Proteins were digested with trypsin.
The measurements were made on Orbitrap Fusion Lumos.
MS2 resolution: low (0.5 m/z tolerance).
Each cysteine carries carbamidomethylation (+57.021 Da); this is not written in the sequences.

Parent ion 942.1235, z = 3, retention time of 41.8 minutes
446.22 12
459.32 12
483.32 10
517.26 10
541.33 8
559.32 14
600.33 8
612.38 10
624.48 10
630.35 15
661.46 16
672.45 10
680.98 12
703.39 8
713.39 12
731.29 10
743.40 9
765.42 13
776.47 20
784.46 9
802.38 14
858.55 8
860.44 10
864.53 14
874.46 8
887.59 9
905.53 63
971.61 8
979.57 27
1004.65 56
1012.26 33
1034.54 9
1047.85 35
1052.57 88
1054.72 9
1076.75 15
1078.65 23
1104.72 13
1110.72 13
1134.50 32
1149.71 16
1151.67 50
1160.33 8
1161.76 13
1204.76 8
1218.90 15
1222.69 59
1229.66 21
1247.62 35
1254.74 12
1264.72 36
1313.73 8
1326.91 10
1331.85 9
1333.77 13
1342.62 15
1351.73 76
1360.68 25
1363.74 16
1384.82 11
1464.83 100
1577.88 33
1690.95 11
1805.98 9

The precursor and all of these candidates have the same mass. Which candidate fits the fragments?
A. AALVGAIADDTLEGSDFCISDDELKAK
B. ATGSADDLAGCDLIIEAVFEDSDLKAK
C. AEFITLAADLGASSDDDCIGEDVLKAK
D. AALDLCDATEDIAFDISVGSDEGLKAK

The answer is B, ATGSADDLAGCDLIIEAVFEDSDLKAK. Number of matched b and y ions: 5 for A, 23 for B, 6 for C and 1 for D.

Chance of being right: 99%
Identified fragments: 1464.83: y13; 1052.57: y9; 1351.73: y12; 905.53: y8; 1222.69: y11; 1151.67: y10; 1047.85: y19++; 1247.62: b13; 1577.88: y14; 1012.26: y18++; 1134.50: b12; 1360.68: b14; 776.47: y7; 661.46: y6; 1342.62: b14-H2O; 802.38: b9; 1333.77: y12-H2O; 1161.76: y21++; 713.39: b8-H2O; 1254.74: y23++; 459.32: y4; 680.98: b14++; 1690.95: y15; 1326.91: y25++; 731.29: b8; 624.48: b13++; 1034.54: y9-H2O; 784.46: b9-H2O; 1805.98: y16; 1204.76: y11-H2O; 600.33: b7-H2O; 703.39: a8